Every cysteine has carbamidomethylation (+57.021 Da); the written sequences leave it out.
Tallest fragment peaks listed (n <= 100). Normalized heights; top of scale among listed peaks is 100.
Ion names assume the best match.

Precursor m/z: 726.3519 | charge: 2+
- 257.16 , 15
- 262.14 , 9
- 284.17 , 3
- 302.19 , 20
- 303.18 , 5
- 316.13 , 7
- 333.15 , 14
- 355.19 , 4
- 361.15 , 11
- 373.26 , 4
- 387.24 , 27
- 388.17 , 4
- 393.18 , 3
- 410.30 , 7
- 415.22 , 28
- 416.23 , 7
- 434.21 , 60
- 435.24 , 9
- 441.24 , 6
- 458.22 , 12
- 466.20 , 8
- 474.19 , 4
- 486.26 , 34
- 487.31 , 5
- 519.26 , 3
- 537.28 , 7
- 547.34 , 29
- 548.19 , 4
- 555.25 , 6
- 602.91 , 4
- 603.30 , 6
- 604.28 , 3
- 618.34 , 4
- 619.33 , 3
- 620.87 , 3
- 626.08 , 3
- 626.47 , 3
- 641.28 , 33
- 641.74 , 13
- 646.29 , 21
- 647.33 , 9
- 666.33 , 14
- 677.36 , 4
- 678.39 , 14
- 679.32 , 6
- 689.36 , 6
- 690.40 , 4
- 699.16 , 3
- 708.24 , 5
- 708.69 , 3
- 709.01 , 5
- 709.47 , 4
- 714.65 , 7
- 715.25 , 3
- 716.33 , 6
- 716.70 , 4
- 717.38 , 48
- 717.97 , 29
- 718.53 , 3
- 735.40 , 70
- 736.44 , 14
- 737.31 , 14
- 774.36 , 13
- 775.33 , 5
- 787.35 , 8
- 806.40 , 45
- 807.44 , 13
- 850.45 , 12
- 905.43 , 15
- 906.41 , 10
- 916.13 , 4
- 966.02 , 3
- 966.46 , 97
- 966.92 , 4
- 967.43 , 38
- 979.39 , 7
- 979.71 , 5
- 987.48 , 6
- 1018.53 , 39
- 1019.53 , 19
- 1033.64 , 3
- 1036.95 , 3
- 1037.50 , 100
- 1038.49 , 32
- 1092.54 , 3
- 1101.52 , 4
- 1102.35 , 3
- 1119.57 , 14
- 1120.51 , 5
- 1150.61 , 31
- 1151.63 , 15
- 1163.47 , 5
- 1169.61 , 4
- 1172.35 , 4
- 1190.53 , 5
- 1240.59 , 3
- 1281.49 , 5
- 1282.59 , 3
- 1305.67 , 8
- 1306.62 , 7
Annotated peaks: 262.14 is y2 | 284.17 is b3-H2O | 302.19 is b3 | 316.13 is y3-NH3 | 333.15 is y3 | 387.24 is a4 | 415.22 is b4 | 434.21 is y4 | 435.24 is y4 M+1 | 458.22 is a5 | 486.26 is b5 | 487.31 is b5 M+1 | 519.26 is y10++ | 547.34 is y5 | 548.19 is y5 M+1 | 618.34 is a6 | 641.28 is y12++ | 646.29 is b6 | 647.33 is b6 M+1 | 678.39 is y6 | 679.32 is y6 M+1 | 689.36 is a7 | 735.40 is y7 | 736.44 is y7 M+1 | 774.36 is b8 | 775.33 is b8 M+1 | 806.40 is y8 | 807.44 is y8 M+1 | 905.43 is b9 | 906.41 is b9 M+1 | 966.46 is y9 | 1018.53 is b10 | 1037.50 is y10 | 1038.49 is y10 M+1 | 1101.52 is b11-H2O | 1102.35 is b11-H2O M+1 | 1119.57 is b11 | 1120.51 is b11 M+1 | 1150.61 is y11 | 1151.63 is y11 M+1 | 1190.53 is b12 | 1305.67 is b13 | 1306.62 is b13 M+1
Candidate peptides:
- VAMLACAGMITADK	99%
PTMs: only the fixed ones; Molecular formula: C60H106N16O19S3; Calculated monoisotopic mass: 1450.6982 Da; Cleavages seen: 12 of 13; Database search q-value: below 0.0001; Protein match: Uncharacterized protein (AB1Y20_012576, A0AB34IJ68); Organism: Prymnesium parvum; Precursor neutral mass: 1450.689 Da; Residues the ladder does not order: V1-A2

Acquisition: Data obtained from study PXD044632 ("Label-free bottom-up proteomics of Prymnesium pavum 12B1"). Organism(s): Prymnesium parvum. Sample conditions: strain: 12B1; material: lyophilized cell pellet; extract: tryptic peptides (urea/SDS lysate). Enzymatic digestion was performed using trypsin. Acquisition details: instrument Orbitrap Fusion, fragmentation CID. The fragment scans are low resolution (about ±0.5 m/z).